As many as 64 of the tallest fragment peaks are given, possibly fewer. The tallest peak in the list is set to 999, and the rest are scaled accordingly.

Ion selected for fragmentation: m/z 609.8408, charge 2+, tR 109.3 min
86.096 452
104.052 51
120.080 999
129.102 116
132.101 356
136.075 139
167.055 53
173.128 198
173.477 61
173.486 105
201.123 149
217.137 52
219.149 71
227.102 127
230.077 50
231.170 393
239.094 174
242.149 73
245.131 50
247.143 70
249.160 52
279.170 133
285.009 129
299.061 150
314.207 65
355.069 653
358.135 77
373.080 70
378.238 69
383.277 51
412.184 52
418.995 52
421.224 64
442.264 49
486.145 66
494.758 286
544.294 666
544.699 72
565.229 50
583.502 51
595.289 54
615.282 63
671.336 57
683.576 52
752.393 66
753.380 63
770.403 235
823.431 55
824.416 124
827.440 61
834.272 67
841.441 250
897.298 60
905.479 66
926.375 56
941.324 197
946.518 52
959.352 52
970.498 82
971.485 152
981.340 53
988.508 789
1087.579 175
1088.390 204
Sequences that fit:
1) SLLQDNVAFVL - confident, 99%
Mods: none; Elemental formula: C56H91N13O17; Monoisotopic mass: 1217.6656 Da; Precursor error: +1.2 ppm; Share of listed intensity explained: 54%; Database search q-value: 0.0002; Species: Homo sapiens; Observed mass: 1217.667 Da; Residues whose order the peaks leave open: S1-L2, D5-N6
Matched peaks: 86.096 [immonium L/I], 120.080 [immonium F], 132.101 [y1], 173.128 [a2], 201.123 [b2], 219.149 [FV-CO internal], 230.077 [DN internal], 231.170 [y2], 242.149 [LQ internal], 247.143 [FV internal], 314.207 [b3], 358.135 [QDN internal], 378.238 [y3], 442.264 [b4], 671.336 [b6], 752.393 [b7-H2O], 753.380 [b7-NH3], 770.403 [b7], 823.431 [b8-H2O], 824.416 [b8-NH3], 841.441 [b8], 905.479 [y8], 970.498 [b9-H2O], 971.485 [b9-NH3], 988.508 [b9], 1087.579 [b10]

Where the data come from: Sample: Homo sapiens. Sample conditions: run type: fraction series; strain: SK-N-MC expressing HLA-A*02:01; material: cells; health: Ewing sarcoma; treatment: interferon gamma; dose: 100 IU/mL; time: 24 h; extract: HLA class I peptides (bb7.2 immunoprecipitation); fraction: 9. Digestion enzyme: none used. The spectra come from Orbitrap Fusion, and fragmentation was by HCD.